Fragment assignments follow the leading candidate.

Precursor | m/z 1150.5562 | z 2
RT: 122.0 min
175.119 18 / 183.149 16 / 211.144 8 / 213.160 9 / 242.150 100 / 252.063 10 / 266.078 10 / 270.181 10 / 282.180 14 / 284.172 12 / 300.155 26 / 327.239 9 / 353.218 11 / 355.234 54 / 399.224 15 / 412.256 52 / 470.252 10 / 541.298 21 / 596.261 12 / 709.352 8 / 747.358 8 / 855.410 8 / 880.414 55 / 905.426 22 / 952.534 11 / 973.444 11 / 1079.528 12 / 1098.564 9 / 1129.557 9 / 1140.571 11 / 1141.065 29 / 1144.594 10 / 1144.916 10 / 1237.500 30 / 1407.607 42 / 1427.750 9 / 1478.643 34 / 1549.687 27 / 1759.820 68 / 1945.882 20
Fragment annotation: 284.172 y2 | 470.252 y3 | 747.358 y5 | 905.426 y7 | 1237.500 y10 | 1407.607 y12 | 1478.643 y13 | 1549.687 y14 | 1759.820 y16 | 880.414 y16²⁺ | 1945.882 y18 | 973.444 y18²⁺ | 1079.528 y20²⁺ | 242.150 b2 | 355.234 b3 | 412.256 b4 | 541.298 b5 | 327.239 a3 | 183.149 int. PI-CO | 211.144 int. PI | 213.160 int. VI | 270.181 int. VIG | 282.180 int. PIA | 300.155 int. IGE | 353.218 int. PIAA | 399.224 int. VIGE
Candidate: [+43.0058]-VVIGEPIAAGLGC[+57.0215]DGTNYWHK (90%)
Chemical formula: C102H154N28O31S
Monoisotopic mass: 2299.1056 Da
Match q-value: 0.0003
Protein match: dihydropyrimidinase (NEMVEDRAFT_v1g161336, A7RPQ7)
Protein's organism: Nematostella vectensis
Neutral mass: 2299.098 Da

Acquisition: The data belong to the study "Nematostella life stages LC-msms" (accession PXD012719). Source species: Nematostella vectensis. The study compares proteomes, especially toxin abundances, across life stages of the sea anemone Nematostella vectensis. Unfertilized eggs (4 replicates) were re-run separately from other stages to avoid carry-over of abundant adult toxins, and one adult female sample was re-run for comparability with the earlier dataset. Enzyme used for proteolysis: trypsin. The peptide ions were fragmented by HCD; the mass spectrometer was Q Exactive.